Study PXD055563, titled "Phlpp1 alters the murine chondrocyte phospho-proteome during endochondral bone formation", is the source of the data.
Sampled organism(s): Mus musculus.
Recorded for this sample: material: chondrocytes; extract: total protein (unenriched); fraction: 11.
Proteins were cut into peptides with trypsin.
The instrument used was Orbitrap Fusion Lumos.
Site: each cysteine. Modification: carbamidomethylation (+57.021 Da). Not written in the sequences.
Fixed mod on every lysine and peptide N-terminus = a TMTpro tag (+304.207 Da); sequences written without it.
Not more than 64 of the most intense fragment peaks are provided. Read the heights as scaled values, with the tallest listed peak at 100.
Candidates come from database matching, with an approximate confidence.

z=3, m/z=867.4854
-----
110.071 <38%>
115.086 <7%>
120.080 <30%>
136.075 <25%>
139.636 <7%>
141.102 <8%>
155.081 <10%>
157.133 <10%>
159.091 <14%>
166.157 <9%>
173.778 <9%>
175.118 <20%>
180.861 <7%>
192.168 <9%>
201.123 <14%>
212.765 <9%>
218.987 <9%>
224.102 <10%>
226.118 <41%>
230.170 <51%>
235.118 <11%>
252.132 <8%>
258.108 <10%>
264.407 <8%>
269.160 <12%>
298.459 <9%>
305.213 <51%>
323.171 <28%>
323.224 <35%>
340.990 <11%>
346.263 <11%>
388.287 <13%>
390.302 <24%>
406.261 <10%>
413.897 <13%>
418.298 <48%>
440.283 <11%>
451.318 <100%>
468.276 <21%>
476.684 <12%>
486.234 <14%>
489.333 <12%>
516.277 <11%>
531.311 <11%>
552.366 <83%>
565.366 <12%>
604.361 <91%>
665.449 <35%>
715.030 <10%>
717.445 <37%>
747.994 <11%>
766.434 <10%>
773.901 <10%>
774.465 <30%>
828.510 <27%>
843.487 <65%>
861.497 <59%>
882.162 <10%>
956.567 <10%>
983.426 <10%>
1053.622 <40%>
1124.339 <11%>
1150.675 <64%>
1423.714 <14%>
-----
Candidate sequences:
1. IADIGSVTSSASGPPQYITK (prob. 99%)
Mods: only the fixed ones
Chemical formula: C103[13C]14H192N24[15N]4O37
Theoretical neutral mass: 2599.4354 Da
Precursor error: -0.4 ppm
Termini: one end was not made by the enzyme
Order taken from the database: V7-G13
Peak identities:
* 451.318 = y1
* 604.361 = b3
* 552.366 = y2
* 843.487 = b6-H2O
* 1150.675 = y7
* 861.497 = b6
* 305.213 = tag ion
* 418.298 = b1
* 226.118 = internal-PQ
* 1053.622 = y6
* 717.445 = b4
* 665.449 = y3
* 774.465 = b5
* 323.171 = internal-PPQ
* 828.510 = y4
* 136.075 = immonium Y
* 390.302 = a1
* 486.234 = internal-PPQY
* 201.123 = internal-VT
* 489.333 = b2
* 956.567 = y5
* 155.081 = internal-GP
* 252.132 = internal-GPP